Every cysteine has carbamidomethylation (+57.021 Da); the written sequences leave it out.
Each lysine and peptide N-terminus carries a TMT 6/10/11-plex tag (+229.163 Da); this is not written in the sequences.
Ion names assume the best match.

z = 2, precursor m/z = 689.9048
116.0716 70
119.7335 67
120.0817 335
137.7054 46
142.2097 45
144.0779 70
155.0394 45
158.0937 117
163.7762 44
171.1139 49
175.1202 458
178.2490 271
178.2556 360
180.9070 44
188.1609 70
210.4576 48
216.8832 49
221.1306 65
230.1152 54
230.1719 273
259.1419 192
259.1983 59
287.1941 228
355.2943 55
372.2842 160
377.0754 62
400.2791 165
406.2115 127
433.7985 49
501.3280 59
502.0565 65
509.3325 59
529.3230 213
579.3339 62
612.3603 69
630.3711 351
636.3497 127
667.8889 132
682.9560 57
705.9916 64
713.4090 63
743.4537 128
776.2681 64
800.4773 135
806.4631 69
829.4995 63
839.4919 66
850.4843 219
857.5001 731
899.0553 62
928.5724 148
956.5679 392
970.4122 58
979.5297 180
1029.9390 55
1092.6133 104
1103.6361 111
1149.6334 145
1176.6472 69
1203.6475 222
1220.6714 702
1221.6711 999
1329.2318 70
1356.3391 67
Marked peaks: 175.1202: y1 +R | 579.3339: y5 | 636.3497: y6 +G | 850.4843: y8 +TL | 979.5297: y9 +E | 1092.6133: y10 +I | 287.1941: b1 +G | 400.2791: b2 +I | 529.3230: b3 +E | 630.3711: b4 +T | 743.4537: b5 +L | 800.4773: b6 +G | 857.5001: b7 +G | 956.5679: b8 +V | 1103.6361: b9 +F | 158.0937: y1-NH3 | 259.1419: y2-NH3 | 406.2115: y3-NH3 | 612.3603: b4-H2O | 839.4919: b7-H2O | 259.1983: a1 | 372.2842: a2 | 501.3280: a3 | 829.4995: a7 | 928.5724: a8 | 171.1139: int LG | 120.0817: immonium F | 230.1719: intact tag
Peptide matches:
  GIETLGGVFTR, probability 99%
PTMs: only the fixed ones
Elemental formula: C59[13C]4H104N15[15N]O18
Theoretical neutral mass: 1377.7819 Da
Explained intensity: 54%
Bonds covered: 10 of 10
Protein: Chaperone protein DnaK (dnaK, B8FUN4)
Protein positions: 371-381
Species: Desulfitobacterium hafniense
Residues the ladder does not order: none

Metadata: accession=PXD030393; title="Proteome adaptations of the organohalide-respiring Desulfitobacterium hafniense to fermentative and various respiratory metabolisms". Sample organism: Desulfitobacterium hafniense DCB-2. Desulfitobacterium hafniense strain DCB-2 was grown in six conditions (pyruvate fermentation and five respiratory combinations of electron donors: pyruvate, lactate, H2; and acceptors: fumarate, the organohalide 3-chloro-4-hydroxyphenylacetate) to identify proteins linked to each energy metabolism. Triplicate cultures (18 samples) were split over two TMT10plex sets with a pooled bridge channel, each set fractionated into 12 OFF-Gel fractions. Sample conditions: strain: DCB-2; material: cells; extract: OFF-Gel peptide fraction; fraction: 08. Digestion enzyme: trypsin. Precursors were fragmented using HCD; instrument: Orbitrap Fusion Lumos.